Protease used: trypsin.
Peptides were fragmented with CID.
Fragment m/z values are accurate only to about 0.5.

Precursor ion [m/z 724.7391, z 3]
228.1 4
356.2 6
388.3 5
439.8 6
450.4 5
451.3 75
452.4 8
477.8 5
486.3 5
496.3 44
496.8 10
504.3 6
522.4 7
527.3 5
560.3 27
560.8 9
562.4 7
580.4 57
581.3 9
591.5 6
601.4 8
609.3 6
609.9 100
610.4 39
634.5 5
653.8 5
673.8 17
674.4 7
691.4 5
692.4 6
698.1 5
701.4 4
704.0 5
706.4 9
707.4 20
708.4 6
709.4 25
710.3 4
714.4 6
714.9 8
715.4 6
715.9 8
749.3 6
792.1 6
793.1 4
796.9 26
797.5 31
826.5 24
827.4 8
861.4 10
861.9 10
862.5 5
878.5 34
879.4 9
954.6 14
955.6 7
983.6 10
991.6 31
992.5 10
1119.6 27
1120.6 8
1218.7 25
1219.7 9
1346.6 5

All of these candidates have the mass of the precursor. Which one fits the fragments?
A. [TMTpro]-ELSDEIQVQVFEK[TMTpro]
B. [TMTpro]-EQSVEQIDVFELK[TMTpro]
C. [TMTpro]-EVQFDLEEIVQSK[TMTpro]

It's A: [TMTpro]-ELSDEIQVQVFEK[TMTpro].

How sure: confident, 99%
Assignments: 451.3 y1, 452.4 y1 isotope, 477.8 y5++, 496.3 b6++, 527.3 y6++, 560.3 b7++, 562.4 y2-H2O, 580.4 y2, 581.3 y2 isotope, 591.5 y7++, 609.9 b8++, 634.5 b3, 673.8 b9++, 709.4 y3-H2O, 710.3 y3-H2O isotope, 714.4 b10-H2O++, 749.3 b4, 796.9 b11++, 826.5 y4, 827.4 y4 isotope, 878.5 b5, 879.4 b5 isotope, 954.6 y5, 955.6 y5 isotope, 991.6 b6, 992.5 b6 isotope, 1119.6 b7, 1120.6 b7 isotope, 1218.7 b8, 1219.7 b8 isotope, 1346.6 b9